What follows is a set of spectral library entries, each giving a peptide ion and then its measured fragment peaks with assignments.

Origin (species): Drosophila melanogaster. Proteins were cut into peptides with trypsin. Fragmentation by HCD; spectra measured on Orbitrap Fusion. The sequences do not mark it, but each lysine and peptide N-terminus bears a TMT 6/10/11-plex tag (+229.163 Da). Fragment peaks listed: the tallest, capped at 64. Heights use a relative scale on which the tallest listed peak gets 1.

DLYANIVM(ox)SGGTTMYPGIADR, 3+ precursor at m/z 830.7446
pic 120.081 intensité 0.05
pic 136.076 intensité 0.05 Imm-Y
pic 155.081 intensité 0.03 int. PG
pic 166.086 intensité 0.02
pic 175.119 intensité 0.19 y1
pic 186.087 intensité 0.04 int. AN
pic 230.170 intensité 0.28 tag ion
pic 248.180 intensité 0.07
pic 268.165 intensité 0.03 int. PGI
pic 273.212 intensité 0.03
pic 288.202 intensité 0.02
pic 290.145 intensité 0.03 y2
pic 301.243 intensité 0.02
pic 315.258 intensité 0.02
pic 329.237 intensité 0.03
pic 343.253 intensité 0.03
pic 345.196 intensité 0.07 b1
pic 346.693 intensité 0.03
pic 361.182 intensité 0.07 y3
pic 376.274 intensité 0.12
pic 403.715 intensité 0.03
pic 430.285 intensité 0.03 a2
pic 447.311 intensité 0.02
pic 454.228 intensité 0.03 int. PGIAD
pic 458.279 intensité 0.11 b2
pic 460.257 intensité 0.04
pic 489.359 intensité 0.02
pic 510.292 intensité 0.02
pic 531.287 intensité 0.04 y5
pic 561.354 intensité 0.02
pic 593.350 intensité 0.03 a3
pic 611.313 intensité 0.04 y6-NH3
pic 621.343 intensité 0.22 b3
pic 628.340 intensité 0.32 y6
pic 671.391 intensité 0.02
pic 692.380 intensité 0.26 b4
pic 740.414 intensité 0.04
pic 778.427 intensité 0.08 a5
pic 785.434 intensité 0.03
pic 791.402 intensité 0.13 y7
pic 805.421 intensité 0.02
pic 806.423 intensité 1.00 b5
pic 848.427 intensité 0.03
pic 874.439 intensité 0.04
pic 891.511 intensité 0.08 a6
pic 918.505 intensité 0.02
pic 919.507 intensité 0.35 b6
pic 922.444 intensité 0.05 y8
pic 938.435 intensité 0.03
pic 975.485 intensité 0.04
pic 1018.574 intensité 0.16 b7
pic 1023.488 intensité 0.04 y9
pic 1061.540 intensité 0.04
pic 1076.532 intensité 0.03
pic 1124.537 intensité 0.02 y10
pic 1133.557 intensité 0.03
pic 1181.557 intensité 0.04 y11
pic 1190.577 intensité 0.05
pic 1238.578 intensité 0.03 y12
pic 1259.599 intensité 0.03
pic 1277.610 intensité 0.08
pic 1325.612 intensité 0.05 y13
pic 1390.636 intensité 0.03
pic 1408.647 intensité 0.09 y14-CH4SO
Estimated confidence: very high, 99%